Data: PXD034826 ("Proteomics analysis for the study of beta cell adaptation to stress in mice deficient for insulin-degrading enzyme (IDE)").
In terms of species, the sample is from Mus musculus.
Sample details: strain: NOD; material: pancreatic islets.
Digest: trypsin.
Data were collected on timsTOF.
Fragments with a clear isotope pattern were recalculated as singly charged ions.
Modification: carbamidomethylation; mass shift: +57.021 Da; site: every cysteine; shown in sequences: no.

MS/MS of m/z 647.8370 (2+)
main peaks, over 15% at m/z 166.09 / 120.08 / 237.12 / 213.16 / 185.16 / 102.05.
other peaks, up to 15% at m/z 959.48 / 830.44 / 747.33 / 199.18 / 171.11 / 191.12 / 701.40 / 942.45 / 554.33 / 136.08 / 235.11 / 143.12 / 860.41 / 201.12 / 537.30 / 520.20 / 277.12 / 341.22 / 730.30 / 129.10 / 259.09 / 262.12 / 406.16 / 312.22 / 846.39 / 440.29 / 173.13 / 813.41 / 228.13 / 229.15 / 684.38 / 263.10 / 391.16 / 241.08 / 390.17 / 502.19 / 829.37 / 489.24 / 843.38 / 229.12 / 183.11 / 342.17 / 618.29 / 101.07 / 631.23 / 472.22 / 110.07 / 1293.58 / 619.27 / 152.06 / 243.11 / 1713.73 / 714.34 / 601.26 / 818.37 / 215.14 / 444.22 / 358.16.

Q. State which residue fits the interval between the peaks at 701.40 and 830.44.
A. The spacing of 129.04 matches glutamate (E), whose residue mass is 129.04.

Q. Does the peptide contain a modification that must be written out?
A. Negative.

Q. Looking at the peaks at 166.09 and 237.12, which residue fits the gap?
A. The distance between the peaks is 71.03, which fits the residue mass of alanine (A), 71.04.

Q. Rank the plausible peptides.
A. VLVGANFEEVAF
ID confidence: 0.99

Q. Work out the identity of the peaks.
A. 102.05 -> imm(E) | 120.08 -> imm(F) | 143.12 -> internal VA-CO | 166.09 -> y1 | 171.11 -> internal VA | 185.16 -> a2 | 201.12 -> internal EV-CO | 213.16 -> b2 | 228.13 -> internal VGA | 229.12 -> internal EV | 237.12 -> y2 | 241.08 -> internal EE-H2O | 243.11 -> internal GAN | 259.09 -> internal EE | 262.12 -> internal NF | 277.12 -> internal FE | 312.22 -> b3 | 341.22 -> internal LVGA | 342.17 -> internal VGAN | 358.16 -> internal EEV | 390.17 -> internal GANF | 391.16 -> internal NFE | 406.16 -> internal FEE | 440.29 -> b5 | 520.20 -> internal NFEE | 537.30 -> b6-NH3 | 554.33 -> b6 | 701.40 -> b7 | 813.41 -> b8-NH3 | 830.44 -> b8 | 942.45 -> b9-NH3 | 959.48 -> b9